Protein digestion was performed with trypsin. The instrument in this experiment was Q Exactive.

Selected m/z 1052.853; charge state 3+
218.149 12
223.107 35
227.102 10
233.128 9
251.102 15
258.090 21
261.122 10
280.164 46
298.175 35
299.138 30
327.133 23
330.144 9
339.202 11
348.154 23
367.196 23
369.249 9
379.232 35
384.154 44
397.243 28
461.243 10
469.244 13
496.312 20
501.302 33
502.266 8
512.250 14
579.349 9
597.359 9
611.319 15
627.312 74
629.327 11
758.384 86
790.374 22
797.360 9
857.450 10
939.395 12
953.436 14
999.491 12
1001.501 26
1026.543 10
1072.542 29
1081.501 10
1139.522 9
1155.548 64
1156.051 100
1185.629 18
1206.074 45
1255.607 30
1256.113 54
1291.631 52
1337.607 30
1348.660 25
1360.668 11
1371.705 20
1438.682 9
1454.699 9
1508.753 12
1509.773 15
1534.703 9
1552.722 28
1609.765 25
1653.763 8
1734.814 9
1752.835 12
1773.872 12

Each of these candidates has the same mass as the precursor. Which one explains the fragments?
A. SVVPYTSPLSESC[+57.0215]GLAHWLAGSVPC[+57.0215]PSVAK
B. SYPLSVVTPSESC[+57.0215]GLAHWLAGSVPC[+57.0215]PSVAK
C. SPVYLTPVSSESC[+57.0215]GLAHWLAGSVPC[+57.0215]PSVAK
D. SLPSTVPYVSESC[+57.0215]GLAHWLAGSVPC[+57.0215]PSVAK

Option B. Ion matches (b and y): 10 for A, 16 for B, 9 for C and 10 for D.

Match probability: 99%
Peak assignments: 218.149: y2, 501.302: y5, 758.384: y7, 857.450: y8, 1001.501: y10, 1072.542: y11, 1185.629: y12, 1371.705: y13, 1508.753: y14, 1155.548: y22^2, 1206.074: y23^2, 1255.607: y24^2, 1348.660: y26^2, 251.102: b2, 348.154: b3, 461.243: b4, 330.144: b3-18, 629.327: b6-18, 223.107: a2, 280.164: int(PLS-18), 298.175: int(PLS), 397.243: int(PLSV), 496.312: int(PLSVV), 597.359: int(PLSVVT), 1156.051: y22^2 isotope, 1256.113: y24^2 isotope